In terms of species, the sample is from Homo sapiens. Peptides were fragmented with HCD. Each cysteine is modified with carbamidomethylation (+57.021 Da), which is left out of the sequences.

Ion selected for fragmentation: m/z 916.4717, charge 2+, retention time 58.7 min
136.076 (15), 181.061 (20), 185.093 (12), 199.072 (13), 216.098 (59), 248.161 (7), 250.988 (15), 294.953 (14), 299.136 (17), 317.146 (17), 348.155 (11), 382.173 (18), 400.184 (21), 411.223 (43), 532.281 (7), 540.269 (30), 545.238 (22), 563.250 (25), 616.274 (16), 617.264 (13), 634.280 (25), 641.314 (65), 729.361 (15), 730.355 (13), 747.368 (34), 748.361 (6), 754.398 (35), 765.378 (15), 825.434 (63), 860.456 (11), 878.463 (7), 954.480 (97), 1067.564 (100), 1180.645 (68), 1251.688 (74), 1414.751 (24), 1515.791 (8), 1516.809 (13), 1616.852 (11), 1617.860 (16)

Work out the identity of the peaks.
248.161,y2 +TK
411.223,y3 +Y
540.269,y4 +E
641.314,y5 +T
754.398,y6 +I
825.434,y7 +A
954.480,y8 +E
1067.564,y9 +I
1180.645,y10 +L
1251.688,y11 +A
1414.751,y12 +Y
1515.791,y13 +T
1616.852,y14 +T
216.098,b2 +SQ
317.146,b3 +T
765.378,b7
878.463,b8 +I
199.072,b2-NH3
299.136,b3-H2O
400.184,b4-H2O
563.250,b5-H2O
634.280,b6-H2O
747.368,b7-H2O
748.361,b7-NH3
860.456,b8-H2O
136.076,imm. Y
1617.860,y14 isotope

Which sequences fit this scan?
SQTTYALIEAITEYTK, probability 99%

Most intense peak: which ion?
m/z 1067.564 is due to y9, that is, the last 9 residues (IEAITEYTK), charge 1+.

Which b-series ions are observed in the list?
b2, b3, b7 and b8.

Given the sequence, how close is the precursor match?
The deviation from the calculated m/z of 916.4698 is +2.0 ppm.